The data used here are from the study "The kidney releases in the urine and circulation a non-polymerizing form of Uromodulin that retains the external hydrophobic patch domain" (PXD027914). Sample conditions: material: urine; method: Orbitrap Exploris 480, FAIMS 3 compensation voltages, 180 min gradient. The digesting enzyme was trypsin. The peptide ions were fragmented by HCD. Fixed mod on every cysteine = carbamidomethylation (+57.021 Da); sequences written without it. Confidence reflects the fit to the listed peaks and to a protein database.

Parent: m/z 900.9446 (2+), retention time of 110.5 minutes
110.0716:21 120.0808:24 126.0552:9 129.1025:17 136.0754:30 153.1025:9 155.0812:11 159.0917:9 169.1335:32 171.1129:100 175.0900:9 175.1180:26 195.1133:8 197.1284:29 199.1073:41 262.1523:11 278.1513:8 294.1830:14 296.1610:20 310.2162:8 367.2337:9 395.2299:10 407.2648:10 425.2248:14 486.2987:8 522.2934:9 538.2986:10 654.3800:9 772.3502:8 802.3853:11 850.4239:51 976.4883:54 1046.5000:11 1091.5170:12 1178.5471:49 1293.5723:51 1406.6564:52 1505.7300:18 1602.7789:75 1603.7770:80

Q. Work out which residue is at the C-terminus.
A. R = arginine.

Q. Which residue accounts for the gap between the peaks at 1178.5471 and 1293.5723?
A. The gap amounts to 115.0252; the matching residue is aspartate (D) at residue mass 115.0269.

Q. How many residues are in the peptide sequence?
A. It contains 16 residues.

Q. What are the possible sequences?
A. TPPVLDSDGSFFLYSR - near certain

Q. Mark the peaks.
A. 171.1129 a2, 1603.7770 y14+i, 1602.7789 y14, 976.4883 y8, 1406.6564 y12, 850.4239 y15^2, 1293.5723 y11, 1178.5471 y10, 199.1073 b2, 169.1335 int(PV-28), 136.0754 Y immonium, 197.1284 int(PV), 175.1180 y1, 120.0808 F immonium, 296.1610 b3, 1505.7300 y13, 294.1830 int(PPV), 1091.5170 y9, 262.1523 y2, 395.2299 b4, 407.2648 int(PPVL), 538.2986 y4, 367.2337 a4, 522.2934 int(PPVLD), 195.1133 int(PP), 278.1513 b3-18

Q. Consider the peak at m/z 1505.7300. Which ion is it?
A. m/z 1505.7300 is due to y13, that is, the last 13 residues (VLDSDGSFFLYSR), charge 1+.

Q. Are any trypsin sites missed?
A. Zero missed sites.

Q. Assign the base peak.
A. Assignment for m/z 171.1129: a2, i.e. the first 2 residues (TP), charge 1+, minus CO.

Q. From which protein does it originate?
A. Immunoglobulin heavy constant gamma 4 (IGHG4, P01861), residues 274 to 289.